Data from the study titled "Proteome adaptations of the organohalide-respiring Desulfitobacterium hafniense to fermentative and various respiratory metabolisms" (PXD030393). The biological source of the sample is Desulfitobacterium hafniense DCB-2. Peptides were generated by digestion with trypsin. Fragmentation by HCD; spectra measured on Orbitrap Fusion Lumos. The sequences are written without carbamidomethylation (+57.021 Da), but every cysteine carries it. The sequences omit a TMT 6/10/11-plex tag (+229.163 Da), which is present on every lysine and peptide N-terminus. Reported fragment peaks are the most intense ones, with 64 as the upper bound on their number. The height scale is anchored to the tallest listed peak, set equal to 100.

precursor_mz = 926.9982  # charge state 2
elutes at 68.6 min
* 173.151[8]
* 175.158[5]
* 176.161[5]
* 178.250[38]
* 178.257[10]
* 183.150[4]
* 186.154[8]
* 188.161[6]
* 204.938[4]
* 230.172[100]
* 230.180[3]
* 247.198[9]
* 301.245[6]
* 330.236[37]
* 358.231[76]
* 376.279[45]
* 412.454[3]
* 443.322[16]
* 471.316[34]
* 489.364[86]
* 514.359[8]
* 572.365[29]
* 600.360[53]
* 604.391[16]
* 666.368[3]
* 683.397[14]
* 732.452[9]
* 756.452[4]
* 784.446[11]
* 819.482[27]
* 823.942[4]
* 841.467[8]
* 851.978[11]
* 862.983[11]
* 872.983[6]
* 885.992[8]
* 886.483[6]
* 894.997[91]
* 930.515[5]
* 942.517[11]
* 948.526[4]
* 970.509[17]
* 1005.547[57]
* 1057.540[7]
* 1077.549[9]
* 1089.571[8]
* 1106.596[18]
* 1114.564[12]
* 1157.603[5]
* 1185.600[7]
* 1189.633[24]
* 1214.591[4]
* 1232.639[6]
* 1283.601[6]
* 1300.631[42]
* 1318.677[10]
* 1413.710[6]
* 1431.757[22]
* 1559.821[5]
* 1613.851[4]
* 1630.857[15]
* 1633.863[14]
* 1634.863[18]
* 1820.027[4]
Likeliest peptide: QLEM[Oxidation]TGESQDLK (0.99)
Elemental formula: C72[13C]8H135N17[15N]2O28S | Monoisotopic mass: 1851.9654 Da | Precursor mass error: +8.9 ppm | Explained intensity: 76% | Cleavages seen: 11 of 11 | Protein's organism: Desulfitobacterium hafniense | Measured neutral mass: 1851.982 Da | Termini: one end was not made by the enzyme | Order not shown by the fragments: none
Interpreted peaks:
- 230.17: tag ion
- 330.24: a1
- 358.23: b1
- 376.28: y1
- 443.32: a2
- 471.32: b2
- 489.36: y2
- 572.37: a3
- 600.36: b3
- 604.39: y3
- 683.40: b4-CH4SO
- 732.45: y4
- 784.45: b5-CH4SO
- 819.48: y5
- 841.47: b6-CH4SO
- 895.00: parent-CH4SO²⁺
- 930.52: y6-H2O
- 948.53: y6
- 970.51: b7-CH4SO
- 1005.55: y7
- 1057.54: b8-CH4SO
- 1089.57: y8-NH3
- 1106.60: y8
- 1185.60: b9-CH4SO
- 1189.63: y9-CH4SO
- 1300.63: b10-CH4SO
- 1318.68: y10-CH4SO
- 1413.71: b11-CH4SO
- 1431.76: y11-CH4SO